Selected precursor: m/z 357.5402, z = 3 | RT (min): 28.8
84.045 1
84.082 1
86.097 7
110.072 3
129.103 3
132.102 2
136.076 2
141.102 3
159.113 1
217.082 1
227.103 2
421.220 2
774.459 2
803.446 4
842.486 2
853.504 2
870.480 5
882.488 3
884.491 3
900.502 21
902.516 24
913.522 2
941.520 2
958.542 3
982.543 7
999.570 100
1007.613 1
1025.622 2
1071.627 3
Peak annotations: 774.459 y_7 | 902.516 y_8 +Q | 999.570 y_9 +P | 884.491 y_8-18 | 982.543 y_9-17 | 141.102 a_2 | 84.045 Imm-Q-17 | 86.097 Imm-L/I
Hits:
#1 APQRGSRISV, 90%
Modifications: none
Formula: C44H79N17O14
Calculated monoisotopic mass: 1069.5992 Da
Precursor mass error: -0.4 ppm
Backbone bonds with an ion: 3 of 9
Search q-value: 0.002

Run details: Taxon: Homo sapiens. The sample: material: lung tumor tissue; clinical group: non-small cell lung carcinoma; extract: MHC class I immunoprecipitation (W6/32), eluted peptides. Data were acquired on peptides that had not been treated with a protease. The mass spectrometer was orbitrap.